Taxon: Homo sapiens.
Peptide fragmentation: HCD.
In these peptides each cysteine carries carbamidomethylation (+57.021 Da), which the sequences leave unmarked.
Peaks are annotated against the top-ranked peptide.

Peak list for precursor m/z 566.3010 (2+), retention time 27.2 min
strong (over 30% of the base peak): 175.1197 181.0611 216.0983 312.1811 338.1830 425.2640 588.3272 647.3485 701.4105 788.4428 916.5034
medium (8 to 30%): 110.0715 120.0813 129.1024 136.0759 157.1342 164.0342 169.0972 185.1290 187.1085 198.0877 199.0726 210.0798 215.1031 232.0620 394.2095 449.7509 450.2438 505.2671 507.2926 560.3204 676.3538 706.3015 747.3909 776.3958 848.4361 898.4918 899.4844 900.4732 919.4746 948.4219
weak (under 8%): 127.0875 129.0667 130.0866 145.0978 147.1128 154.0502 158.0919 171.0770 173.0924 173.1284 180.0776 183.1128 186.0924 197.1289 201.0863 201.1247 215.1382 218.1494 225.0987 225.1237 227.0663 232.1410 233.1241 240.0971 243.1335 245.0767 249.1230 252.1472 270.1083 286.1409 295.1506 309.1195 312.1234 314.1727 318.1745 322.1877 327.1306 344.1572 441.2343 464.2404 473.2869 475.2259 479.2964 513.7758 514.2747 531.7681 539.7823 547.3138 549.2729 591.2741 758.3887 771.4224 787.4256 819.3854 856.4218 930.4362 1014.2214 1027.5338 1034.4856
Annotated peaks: 175.1197: y1, 312.1811: y2, 425.2640: y3, 588.3272: y4, 701.4105: y5, 788.4428: y6, 916.5034: y7, 216.0983: b2, 344.1572: b3, 158.0919: y1-NH3, 295.1506: y2-NH3, 771.4224: y6-NH3, 898.4918: y7-H2O, 899.4844: y7-NH3, 449.7509: y7-H2O^2, 450.2438: y7-NH3^2, 1027.5338: y8-NH3, 513.7758: y8-H2O^2, 514.2747: y8-NH3^2, 198.0877: b2-H2O, 199.0726: b2-NH3, 327.1306: b3-NH3, 173.1284: internal SL-CO, 183.1128: internal SL-H2O, 201.1247: internal SL, 110.0715: imm. H, 136.0759: imm. Y
Possible peptides:
* SQQSLYLHR: 0.99
Precursor mass error: +3.7 ppm | Explained intensity: 53% | Measured neutral mass: 1130.587 Da